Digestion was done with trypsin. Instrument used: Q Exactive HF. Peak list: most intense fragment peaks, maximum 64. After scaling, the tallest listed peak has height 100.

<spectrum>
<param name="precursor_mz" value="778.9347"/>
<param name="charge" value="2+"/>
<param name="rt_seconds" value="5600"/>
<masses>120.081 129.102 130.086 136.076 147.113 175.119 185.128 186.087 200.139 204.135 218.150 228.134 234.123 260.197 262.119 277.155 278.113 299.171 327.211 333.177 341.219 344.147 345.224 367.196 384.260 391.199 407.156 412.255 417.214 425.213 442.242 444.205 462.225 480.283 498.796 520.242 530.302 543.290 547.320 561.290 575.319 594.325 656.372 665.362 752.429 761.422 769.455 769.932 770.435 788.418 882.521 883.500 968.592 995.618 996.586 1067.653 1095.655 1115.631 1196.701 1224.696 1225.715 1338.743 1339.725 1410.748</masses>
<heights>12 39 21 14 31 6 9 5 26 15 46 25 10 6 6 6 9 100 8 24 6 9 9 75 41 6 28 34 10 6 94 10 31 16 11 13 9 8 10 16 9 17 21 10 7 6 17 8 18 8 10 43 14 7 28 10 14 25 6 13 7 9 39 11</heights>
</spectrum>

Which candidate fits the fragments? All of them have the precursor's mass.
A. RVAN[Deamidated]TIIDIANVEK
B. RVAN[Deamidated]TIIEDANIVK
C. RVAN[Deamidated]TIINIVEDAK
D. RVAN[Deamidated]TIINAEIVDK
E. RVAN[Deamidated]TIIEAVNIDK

Answer: C
Ion types: b and y; matched: 9 for A, 9 for B, 19 for C, 10 for D and 9 for E.

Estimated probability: 99%
Ion assignments: 129.102 is y1-H2O, 130.086 is y1-NH3, 147.113 is y1, 200.139 is y2-H2O, 218.150 is y2, 228.134 is internal IN, 327.211 is b3, 333.177 is y3, 341.219 is internal IIN, 344.147 is internal VED, 425.213 is b4-NH3, 442.242 is b4, 444.205 is y4-H2O, 462.225 is y4, 498.796 is b9^2, 543.290 is b5, 561.290 is y5, 656.372 is b6, 752.429 is b7-NH3, 769.455 is b7, 769.932 is p-H2O^2, 788.418 is y7, 883.500 is b8, 968.592 is a9, 996.586 is b9, 1067.653 is a10, 1095.655 is b10, 1115.631 is y10, 1196.701 is a11, 1224.696 is b11, 1339.725 is b12, 1410.748 is b13